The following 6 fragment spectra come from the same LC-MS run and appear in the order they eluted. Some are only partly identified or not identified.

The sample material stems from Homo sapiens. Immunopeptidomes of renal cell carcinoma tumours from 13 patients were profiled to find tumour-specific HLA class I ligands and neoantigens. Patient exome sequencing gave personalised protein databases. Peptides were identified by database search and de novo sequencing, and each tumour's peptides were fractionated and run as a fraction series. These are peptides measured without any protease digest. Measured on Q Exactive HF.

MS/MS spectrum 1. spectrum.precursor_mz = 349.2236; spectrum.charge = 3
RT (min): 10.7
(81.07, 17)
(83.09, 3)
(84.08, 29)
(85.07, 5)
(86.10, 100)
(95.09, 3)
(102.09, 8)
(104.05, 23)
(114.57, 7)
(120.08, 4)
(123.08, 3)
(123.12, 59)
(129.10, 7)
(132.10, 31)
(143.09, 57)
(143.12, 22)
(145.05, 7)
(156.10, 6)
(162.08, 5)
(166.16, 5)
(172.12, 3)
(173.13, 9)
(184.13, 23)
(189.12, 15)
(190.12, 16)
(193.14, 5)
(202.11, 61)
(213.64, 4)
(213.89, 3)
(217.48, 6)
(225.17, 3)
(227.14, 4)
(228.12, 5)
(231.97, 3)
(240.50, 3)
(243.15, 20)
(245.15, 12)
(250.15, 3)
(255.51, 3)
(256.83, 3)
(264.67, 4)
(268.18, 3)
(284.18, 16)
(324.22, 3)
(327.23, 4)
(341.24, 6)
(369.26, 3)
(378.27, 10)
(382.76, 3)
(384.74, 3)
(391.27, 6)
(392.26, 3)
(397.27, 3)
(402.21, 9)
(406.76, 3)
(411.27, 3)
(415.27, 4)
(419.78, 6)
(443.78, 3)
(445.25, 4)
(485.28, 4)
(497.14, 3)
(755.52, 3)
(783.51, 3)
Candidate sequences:
1. KRLKSIMGL (confidence 0.90)
Calculated mass: 1044.6478 Da
Protein's organism: Homo sapiens
Peak labels: 84.08 immonium K-NH3, 86.10 immonium L/I, 104.05 immonium M, 132.10 y1, 189.12 y2, 268.18 b2-NH3

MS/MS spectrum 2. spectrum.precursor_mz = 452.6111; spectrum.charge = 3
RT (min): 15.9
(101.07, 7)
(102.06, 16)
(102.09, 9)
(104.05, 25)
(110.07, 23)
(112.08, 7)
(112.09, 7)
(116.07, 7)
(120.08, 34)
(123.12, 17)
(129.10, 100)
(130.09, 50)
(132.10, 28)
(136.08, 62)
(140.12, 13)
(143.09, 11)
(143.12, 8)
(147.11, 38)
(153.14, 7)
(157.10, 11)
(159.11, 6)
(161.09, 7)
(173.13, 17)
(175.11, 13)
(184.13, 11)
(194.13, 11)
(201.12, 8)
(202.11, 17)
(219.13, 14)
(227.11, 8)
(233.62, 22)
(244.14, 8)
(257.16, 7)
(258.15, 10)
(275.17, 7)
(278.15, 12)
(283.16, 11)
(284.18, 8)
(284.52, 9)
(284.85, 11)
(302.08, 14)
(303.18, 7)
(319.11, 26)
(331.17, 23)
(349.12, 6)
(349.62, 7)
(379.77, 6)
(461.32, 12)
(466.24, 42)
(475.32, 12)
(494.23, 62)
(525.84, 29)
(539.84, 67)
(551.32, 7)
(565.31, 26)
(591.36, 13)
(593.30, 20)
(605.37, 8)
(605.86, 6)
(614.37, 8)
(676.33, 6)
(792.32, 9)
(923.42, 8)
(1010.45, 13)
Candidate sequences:
1. RVIPRITIEMK (confidence 0.90)
Calculated mass: 1354.8119 Da
Protein's organism: Homo sapiens
Peak labels: 102.06 immonium E, 104.05 immonium M, 112.09 immonium R-NH3, 120.08 b2-NH3 2+, 129.10 y1-H2O, 130.09 y1-NH3, 147.11 y1, 278.15 y2, 475.32 b8 2+, 539.84 b9 2+, 591.36 y10-H2O 2+

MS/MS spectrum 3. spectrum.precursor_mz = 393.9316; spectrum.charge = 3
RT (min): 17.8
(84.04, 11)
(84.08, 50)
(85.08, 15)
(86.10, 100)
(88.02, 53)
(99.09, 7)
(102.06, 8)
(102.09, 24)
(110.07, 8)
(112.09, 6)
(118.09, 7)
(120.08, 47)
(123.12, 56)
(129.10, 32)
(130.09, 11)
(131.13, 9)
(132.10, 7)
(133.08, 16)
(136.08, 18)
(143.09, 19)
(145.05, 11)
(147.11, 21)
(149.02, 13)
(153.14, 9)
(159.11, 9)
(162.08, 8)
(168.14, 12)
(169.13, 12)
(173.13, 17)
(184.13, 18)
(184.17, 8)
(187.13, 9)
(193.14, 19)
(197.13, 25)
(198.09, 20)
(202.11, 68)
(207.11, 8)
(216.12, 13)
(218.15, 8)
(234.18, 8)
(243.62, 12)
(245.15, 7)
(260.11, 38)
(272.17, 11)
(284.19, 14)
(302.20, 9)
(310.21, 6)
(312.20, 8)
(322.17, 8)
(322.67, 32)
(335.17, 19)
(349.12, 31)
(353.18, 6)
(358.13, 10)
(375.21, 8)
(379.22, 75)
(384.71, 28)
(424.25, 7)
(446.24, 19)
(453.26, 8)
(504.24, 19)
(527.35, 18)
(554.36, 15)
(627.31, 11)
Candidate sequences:
1. KVVNIVPVIAK (confidence 0.90)
Calculated mass: 1178.7751 Da
Protein's organism: Homo sapiens
Peak labels: 84.08 immonium K-NH3, 86.10 immonium L/I, 129.10 y1-H2O, 130.09 y1-NH3, 147.11 y1, 218.15 y2, 310.21 b3-NH3, 424.25 b4-NH3, 527.35 y5, 554.36 b5

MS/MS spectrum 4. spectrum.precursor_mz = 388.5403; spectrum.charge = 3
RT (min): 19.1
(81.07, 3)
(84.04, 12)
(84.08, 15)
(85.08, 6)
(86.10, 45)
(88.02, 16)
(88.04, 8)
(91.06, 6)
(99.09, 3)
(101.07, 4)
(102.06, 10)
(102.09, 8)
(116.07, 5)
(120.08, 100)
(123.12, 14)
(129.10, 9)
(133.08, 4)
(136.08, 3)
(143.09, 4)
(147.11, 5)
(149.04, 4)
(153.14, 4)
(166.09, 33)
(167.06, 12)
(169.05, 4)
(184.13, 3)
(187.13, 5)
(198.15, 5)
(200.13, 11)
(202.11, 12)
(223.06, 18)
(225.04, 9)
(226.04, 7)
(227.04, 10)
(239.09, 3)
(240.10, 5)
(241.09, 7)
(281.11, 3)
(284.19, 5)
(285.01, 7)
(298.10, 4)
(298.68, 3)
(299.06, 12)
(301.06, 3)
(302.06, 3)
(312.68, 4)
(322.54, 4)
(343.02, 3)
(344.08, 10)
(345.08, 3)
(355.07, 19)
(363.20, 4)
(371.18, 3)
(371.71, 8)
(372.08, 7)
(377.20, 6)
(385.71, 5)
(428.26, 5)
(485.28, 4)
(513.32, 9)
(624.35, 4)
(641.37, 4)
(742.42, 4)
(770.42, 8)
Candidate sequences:
1. KRLDQELDF (confidence 0.85)
Calculated mass: 1162.5982 Da
Protein's organism: Homo sapiens
Peak labels: 84.04 immonium E-H2O, 84.08 immonium K-NH3, 86.10 immonium L/I, 88.04 immonium D, 101.07 immonium Q, 102.06 immonium E, 120.08 immonium F, 166.09 y1, 281.11 y2, 312.68 b5-NH3 2+, 377.20 b6-NH3 2+, 385.71 b6 2+, 513.32 b4, 624.35 b5-NH3, 641.37 b5, 742.42 a6, 770.42 b6

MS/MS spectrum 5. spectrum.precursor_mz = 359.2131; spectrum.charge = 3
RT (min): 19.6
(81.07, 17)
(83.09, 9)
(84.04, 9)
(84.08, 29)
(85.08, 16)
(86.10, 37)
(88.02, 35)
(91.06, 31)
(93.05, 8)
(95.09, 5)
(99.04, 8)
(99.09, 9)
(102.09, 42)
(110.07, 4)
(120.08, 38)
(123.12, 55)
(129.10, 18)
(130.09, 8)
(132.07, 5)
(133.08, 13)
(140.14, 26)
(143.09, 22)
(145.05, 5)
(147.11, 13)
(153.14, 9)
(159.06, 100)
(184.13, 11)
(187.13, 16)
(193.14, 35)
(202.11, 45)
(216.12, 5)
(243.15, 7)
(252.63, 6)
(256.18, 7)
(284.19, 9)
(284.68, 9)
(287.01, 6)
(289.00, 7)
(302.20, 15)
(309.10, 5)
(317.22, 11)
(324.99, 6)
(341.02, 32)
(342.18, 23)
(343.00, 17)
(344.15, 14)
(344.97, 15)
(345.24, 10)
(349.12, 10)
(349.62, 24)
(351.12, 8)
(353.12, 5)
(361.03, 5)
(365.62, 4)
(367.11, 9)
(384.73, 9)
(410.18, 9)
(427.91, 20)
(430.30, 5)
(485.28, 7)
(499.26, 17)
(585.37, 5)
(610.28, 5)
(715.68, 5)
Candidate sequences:
1. RVQDFLGLK (confidence 0.45)
2. RVQDFLGIK (confidence 0.45)
These differ only by I and L, which have the same mass.
Peak labels, assuming the first: 84.04 immonium Q-NH3, 84.08 immonium K-NH3, 86.10 immonium L/I, 120.08 b2-NH3 2+, 129.10 y1-H2O, 130.09 y1-NH3, 147.11 y1, 256.18 b2, 317.22 y3, 430.30 y4, 499.26 b4

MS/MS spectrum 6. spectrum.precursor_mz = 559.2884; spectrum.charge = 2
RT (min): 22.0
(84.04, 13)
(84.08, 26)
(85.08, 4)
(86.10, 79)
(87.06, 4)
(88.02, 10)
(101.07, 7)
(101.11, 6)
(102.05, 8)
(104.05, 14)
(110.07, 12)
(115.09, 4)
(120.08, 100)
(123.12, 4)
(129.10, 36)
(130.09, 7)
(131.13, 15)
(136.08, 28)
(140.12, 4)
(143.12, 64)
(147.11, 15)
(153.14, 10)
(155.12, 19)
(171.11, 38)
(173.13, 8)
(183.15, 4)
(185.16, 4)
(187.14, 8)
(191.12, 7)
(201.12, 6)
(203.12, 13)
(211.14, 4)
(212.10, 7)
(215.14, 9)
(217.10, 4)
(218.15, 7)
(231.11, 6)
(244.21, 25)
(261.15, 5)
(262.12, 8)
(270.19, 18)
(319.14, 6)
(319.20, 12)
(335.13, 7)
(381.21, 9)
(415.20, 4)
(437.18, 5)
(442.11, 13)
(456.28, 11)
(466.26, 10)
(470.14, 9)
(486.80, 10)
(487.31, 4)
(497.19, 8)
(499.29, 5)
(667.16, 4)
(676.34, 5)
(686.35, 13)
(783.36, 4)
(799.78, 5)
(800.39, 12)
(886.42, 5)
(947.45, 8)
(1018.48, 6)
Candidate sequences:
1. VAFNGYFTAK (confidence 0.99)
Calculated mass: 1116.5604 Da
Protein's organism: Homo sapiens
Peak labels: 84.08 immonium K-NH3, 87.06 immonium N, 101.11 immonium K, 120.08 immonium F, 129.10 y1-H2O, 130.09 y1-NH3, 136.08 immonium Y, 143.12 a2, 147.11 y1, 171.11 b2, 201.12 y2-NH3, 218.15 y2, 319.14 FNG internal, 319.20 y3, 335.13 NGY internal, 415.20 b4-NH3, 466.26 y4, 686.35 y6, 783.36 y7-NH3, 800.39 y7, 947.45 y8, 1018.48 y9